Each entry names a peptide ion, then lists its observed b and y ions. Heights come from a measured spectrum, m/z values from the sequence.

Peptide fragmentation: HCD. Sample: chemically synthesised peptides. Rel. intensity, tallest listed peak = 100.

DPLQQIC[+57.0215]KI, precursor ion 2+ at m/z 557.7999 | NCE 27
132.102 23 [y1]
213.087 72 [b2]
260.197 78 [y2]
326.171 48 [b3]
420.228 72 [y3]
451.760 11 [y7++]
454.230 46 [b4]
500.286 55 [y8++]
533.312 42 [y4]
582.288 44 [b5]
661.370 72 [y5]
695.372 61 [b6]
789.429 100 [y6]
855.403 45 [b7]
902.513 62 [y7]
983.498 12 [b8]

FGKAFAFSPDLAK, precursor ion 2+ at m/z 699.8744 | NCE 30
147.113 22 [y1]
205.097 5 [b2]
218.150 20 [y2]
331.234 21 [y3]
333.192 34 [b3]
385.205 3 [b7++]
404.229 84 [b4]
446.261 3 [y4]
534.761 4 [b10++]
543.314 50 [y5]
551.298 39 [b5]
597.830 33 [y11++]
622.335 30 [b6]
626.340 15 [y12++]
630.346 41 [y6]
769.403 16 [b7]
777.414 58 [y7]
848.451 77 [y8]
856.435 11 [b8]
995.520 100 [y9]
1066.557 81 [y10]
1068.515 12 [b10]
1181.599 5 [b11]
1194.652 2 [y11]
1251.673 1 [y12]
1252.636 7 [b12]

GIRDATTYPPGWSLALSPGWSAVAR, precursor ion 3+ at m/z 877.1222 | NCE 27
175.119 9 [y1]
422.227 9 [y8++]
465.743 6 [y9++]
488.248 3 [b9++]
503.294 6 [y5]
658.325 12 [b12++]
701.841 12 [b13++]
715.373 6 [b7]
746.394 6 [y7]
758.383 6 [b14++]
793.902 33 [b15++]
827.939 6 [y16++]
843.447 100 [y8]
850.444 24 [b16++]
876.465 36 [y17++]
878.437 73 [b8]
893.960 12 [b17++]
930.479 64 [y9]
975.489 6 [b9]
1043.563 33 [y10]
1114.600 30 [y11]
1129.564 6 [b11]
1227.684 6 [y12]
1314.716 12 [y13]
1402.675 3 [b13]

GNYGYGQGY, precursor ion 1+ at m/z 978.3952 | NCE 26
172.072 7 [b2]
182.081 9 [y1]
239.103 9 [y2]
335.135 24 [b3]
367.161 45 [y3]
392.156 56 [b4]
424.183 38 [y4]
555.220 84 [b5]
587.246 63 [y5]
612.241 34 [b6]
644.267 56 [y6]
740.300 78 [b7]
797.321 37 [b8]
807.331 100 [y7]

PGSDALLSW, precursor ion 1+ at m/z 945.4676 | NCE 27
155.081 1 [b2]
205.097 2 [y1]
242.114 10 [b3]
292.129 7 [y2]
357.140 55 [b4]
405.213 3 [y3]
428.178 50 [b5]
518.297 2 [y4]
541.262 100 [b6]
589.334 2 [y5]
654.346 88 [b7]
741.378 40 [b8]

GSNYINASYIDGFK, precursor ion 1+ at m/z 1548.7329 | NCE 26
351.203 21 [y3]
422.167 24 [b4]
466.230 28 [y4]
535.251 18 [b5]
579.314 64 [y5]
649.294 8 [b6]
720.331 32 [b7]
742.377 76 [y6]
807.363 23 [b8]
829.409 100 [y7]
900.446 63 [y8]
970.427 35 [b9]
1014.489 100 [y9]
1083.510 36 [b10]
1127.573 28 [y10]
1198.537 74 [b11]
1255.559 11 [b12]
1290.636 15 [y11]
1402.627 25 [b13]
1404.679 11 [y12]